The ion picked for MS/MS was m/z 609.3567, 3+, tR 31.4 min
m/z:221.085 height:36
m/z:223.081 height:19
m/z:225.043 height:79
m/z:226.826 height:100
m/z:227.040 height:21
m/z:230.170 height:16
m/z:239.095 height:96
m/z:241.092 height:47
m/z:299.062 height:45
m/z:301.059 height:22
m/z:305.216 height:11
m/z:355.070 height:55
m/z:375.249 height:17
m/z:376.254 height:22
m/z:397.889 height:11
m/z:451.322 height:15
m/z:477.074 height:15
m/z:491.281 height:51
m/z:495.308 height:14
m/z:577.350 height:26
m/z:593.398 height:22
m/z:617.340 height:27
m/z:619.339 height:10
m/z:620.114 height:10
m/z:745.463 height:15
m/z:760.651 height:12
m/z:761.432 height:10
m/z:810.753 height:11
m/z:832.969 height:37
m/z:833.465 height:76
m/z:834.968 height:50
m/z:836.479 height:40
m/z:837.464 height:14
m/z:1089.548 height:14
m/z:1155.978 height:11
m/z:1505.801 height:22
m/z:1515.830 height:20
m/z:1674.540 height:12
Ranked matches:
* (tmtpro)-K(tmtpro)HDEDAAK(tmtpro) | 0.90
Mods: a TMTpro tag on the N-terminus, a TMTpro tag on K1 and a TMTpro tag on K8
Molecular formula: C61[13C]21H135N15[15N]6O24
Backbone bonds with an ion: 4 of 7
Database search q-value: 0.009
Neutral mass: 1825.048 Da
Identified fragments:
305.216 → cleaved tag
451.322 → y1
495.308 → b3 2+
593.398 → y3
617.340 → b5 2+
837.464 → y5
1089.548 → y7

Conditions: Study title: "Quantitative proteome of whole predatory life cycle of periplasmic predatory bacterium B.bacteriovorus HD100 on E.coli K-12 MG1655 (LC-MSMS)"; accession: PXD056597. The sample material stems from Bdellovibrio bacteriovorus HD100. Recorded for this sample: strain: HD100 and K-12 MG1655; material: cell pellet; genotype: wild type; medium: Ca/HEPES buffer. The digestion used trypsin. The experiment used Orbitrap Fusion Lumos as its mass spectrometer.